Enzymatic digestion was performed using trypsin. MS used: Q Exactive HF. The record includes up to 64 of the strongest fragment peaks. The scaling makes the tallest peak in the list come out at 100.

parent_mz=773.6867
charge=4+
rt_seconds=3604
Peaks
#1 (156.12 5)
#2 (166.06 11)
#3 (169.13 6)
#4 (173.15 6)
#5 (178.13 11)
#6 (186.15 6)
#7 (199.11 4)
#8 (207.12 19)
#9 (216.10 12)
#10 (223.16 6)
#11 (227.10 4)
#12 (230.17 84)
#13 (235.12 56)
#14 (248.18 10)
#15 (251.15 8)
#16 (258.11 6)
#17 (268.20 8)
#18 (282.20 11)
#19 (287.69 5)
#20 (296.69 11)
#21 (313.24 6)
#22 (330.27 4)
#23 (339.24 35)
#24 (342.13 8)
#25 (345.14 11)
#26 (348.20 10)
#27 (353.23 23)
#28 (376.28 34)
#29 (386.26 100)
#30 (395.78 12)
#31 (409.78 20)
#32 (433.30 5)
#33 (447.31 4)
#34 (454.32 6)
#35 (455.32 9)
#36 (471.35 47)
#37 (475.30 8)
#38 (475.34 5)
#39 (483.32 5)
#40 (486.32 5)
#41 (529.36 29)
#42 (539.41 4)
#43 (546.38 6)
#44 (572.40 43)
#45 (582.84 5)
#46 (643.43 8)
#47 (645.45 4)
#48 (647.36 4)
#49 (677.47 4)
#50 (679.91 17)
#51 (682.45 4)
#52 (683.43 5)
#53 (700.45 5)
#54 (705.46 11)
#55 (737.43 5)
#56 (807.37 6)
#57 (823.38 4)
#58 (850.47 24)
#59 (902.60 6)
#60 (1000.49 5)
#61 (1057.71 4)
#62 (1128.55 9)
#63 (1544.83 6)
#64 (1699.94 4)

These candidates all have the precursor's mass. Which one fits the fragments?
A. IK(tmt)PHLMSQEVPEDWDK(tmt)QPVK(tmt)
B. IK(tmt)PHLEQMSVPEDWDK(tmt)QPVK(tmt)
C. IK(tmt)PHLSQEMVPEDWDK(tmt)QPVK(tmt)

Select A (IK(tmt)PHLMSQEVPEDWDK(tmt)QPVK(tmt)).

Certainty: 0.99
Assignments:
  230.17 cleaved tag
  471.35 b(2)
  572.40 y(3)
  376.28 y(1)
  529.36 y(5)++
  850.47 y(10)++
  353.23 b(4)++
  409.78 b(5)++
  679.91 y(7)++
  345.14 int(SQE)
  705.46 b(4)
  348.20 int(PHL)
  342.13 int(PED)
  475.30 b(6)++
  454.32 b(2)-NH3
  737.43 y(8)++
  700.45 y(4)
  1000.49 int(PEDWDK(tmt))
  475.34 y(2)
  582.84 b(8)++
  683.43 y(4)-NH3
  1057.71 y(5)
  1699.94 y(10)
  682.45 y(4)-H2O
  647.36 b(9)++
  677.47 a(4)